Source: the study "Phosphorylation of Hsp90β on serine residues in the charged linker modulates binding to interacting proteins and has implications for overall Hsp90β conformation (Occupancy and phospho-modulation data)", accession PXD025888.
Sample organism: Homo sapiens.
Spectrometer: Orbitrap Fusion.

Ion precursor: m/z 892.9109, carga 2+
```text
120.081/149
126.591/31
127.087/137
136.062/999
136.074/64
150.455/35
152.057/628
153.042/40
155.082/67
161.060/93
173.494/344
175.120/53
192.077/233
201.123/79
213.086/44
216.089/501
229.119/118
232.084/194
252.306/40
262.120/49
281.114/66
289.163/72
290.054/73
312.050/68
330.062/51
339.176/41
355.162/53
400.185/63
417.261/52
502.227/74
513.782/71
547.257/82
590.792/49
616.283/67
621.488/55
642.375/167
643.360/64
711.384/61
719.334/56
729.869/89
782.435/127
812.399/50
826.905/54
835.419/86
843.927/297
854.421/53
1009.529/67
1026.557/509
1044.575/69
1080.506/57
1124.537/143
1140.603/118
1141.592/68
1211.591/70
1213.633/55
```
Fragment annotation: 120.081 (imm F); 175.120 (y1); 201.123 (a2); 229.119 (b2); 289.163 (y2); 400.185 (b4); 417.261 (y3); 513.782 (y9-H3PO4^2); 547.257 (b5); 642.375 (y5); 711.384 (y6-H3PO4); 729.869 (y13-H3PO4^2); 782.435 (y7-H3PO4); 843.927 (precursor-H3PO4^2); 1026.557 (y9-H3PO4); 1124.537 (y9); 1140.603 (y10-H3PO4); 1141.592 (y10-H3PO4 isotope)
Match: VEGNFNPFAS[+79.9663]PQKNR (prob. 99%)
Monoisotopic mass: 1783.8043 Da
Explained intensity: 33%
Protein: Protein ILRUN (ILRUN, Q9H6K1)
Protein positions: 206-220
Order taken from the database: V1-E2, G3-N4, P7-S10, P11-Q12